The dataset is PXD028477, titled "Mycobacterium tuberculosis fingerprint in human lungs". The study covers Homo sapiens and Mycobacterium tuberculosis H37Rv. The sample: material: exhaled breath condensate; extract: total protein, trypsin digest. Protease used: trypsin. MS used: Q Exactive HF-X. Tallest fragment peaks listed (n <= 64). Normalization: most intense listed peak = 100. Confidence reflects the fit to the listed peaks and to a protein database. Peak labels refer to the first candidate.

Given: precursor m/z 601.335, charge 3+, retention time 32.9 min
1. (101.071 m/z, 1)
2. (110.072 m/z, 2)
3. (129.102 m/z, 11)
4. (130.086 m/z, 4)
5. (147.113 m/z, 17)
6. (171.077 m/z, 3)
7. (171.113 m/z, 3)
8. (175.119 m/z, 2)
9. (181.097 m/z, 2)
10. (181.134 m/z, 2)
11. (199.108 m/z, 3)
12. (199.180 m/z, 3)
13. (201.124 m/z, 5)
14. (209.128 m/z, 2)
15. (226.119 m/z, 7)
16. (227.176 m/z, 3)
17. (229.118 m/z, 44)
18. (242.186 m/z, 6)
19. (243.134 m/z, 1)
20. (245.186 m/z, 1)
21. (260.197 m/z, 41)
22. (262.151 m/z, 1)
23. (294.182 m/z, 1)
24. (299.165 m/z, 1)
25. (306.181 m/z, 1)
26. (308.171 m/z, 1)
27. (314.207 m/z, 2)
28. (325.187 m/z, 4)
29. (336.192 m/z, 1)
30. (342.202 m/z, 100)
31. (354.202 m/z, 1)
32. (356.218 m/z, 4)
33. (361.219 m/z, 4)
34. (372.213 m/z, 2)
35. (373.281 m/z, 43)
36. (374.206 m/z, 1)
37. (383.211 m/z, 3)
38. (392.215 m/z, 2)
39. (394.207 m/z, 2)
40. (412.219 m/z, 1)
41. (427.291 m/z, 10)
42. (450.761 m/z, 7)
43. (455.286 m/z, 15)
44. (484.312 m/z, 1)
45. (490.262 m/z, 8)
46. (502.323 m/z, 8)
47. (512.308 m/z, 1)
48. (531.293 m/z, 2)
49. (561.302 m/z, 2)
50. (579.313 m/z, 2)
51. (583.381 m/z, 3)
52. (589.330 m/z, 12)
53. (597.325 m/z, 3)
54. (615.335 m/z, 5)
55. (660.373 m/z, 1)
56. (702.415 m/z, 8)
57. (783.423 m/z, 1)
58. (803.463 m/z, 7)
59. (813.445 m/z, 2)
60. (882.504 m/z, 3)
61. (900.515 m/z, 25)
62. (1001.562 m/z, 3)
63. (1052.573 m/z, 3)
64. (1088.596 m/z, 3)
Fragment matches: 101.071 is imm Q | 175.119 is y1+ | 262.151 is y2+ | 299.165 is b4-H2O++ | 308.171 is b4++ | 314.207 is internal-TLV | 325.187 is internal-VPQ | 342.202 is internal-LVE | 361.219 is y3+ | 372.213 is b2-H2O+ | 392.215 is b6-H2O++ | 412.219 is internal-PQVS | 450.761 is y8++ | 490.262 is y4+ | 589.330 is y5+ | 597.325 is b4-H2O+ | 615.335 is b4+ | 702.415 is y6+ | 783.423 is b6-H2O+ | 803.463 is y7+ | 882.504 is y8-H2O+ | 900.515 is y8+ | 1001.562 is y9+ | 1088.596 is y10+
ID: K(hex)VPQVSTPTLVEVSR
Probability: 90%
Formula: C78H136N20O28
Monoisotopic mass: 1800.9833 Da
Bond coverage: 11 of 14
Precursor neutral mass: 1800.983 Da
Stretches of unproven order: K1-Q4